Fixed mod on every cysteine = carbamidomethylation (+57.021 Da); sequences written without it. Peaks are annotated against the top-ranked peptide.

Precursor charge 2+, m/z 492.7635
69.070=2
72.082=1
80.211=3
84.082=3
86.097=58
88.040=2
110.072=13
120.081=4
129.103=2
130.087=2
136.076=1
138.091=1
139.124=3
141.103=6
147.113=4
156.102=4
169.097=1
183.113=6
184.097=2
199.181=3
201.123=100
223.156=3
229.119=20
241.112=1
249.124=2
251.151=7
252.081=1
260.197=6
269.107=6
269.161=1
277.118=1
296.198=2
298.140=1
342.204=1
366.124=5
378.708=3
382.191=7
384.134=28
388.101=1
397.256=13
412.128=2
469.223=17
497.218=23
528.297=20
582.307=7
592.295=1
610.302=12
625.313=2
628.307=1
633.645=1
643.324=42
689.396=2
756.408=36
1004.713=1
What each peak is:
147.113: y1
260.197: y2
397.256: y3
528.297: y4
643.324: y5
756.408: y6
378.708: y6(2+)
229.119: b2
342.204: b3
129.103: y1-H2O
130.087: y1-NH3
625.313: y5-H2O
88.040: a1
201.123: a2
223.156: int HL-CO
241.112: int MH-CO
251.151: int HL
269.107: int MH
382.191: int MHL
384.134: int DMH
497.218: int IDMH
84.082: K-NH3 immonium
86.097: L/I immonium
110.072: H immonium
Candidate sequences:
1. DLIDMHLK, 99%
Precursor error: +1.5 ppm | Bonds covered: 6 of 7 | Source protein: Class B acid phosphatase (aphA, A0A0B7GUH3) | Residues: 130-137 | Order not shown by the fragments: D1-L2

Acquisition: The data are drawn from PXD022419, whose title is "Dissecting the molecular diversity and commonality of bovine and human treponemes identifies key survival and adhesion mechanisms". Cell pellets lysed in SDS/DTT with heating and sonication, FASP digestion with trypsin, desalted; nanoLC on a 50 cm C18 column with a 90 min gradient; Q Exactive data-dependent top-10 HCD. Peptides were generated by digestion with trypsin. Spectra were acquired on Q Exactive.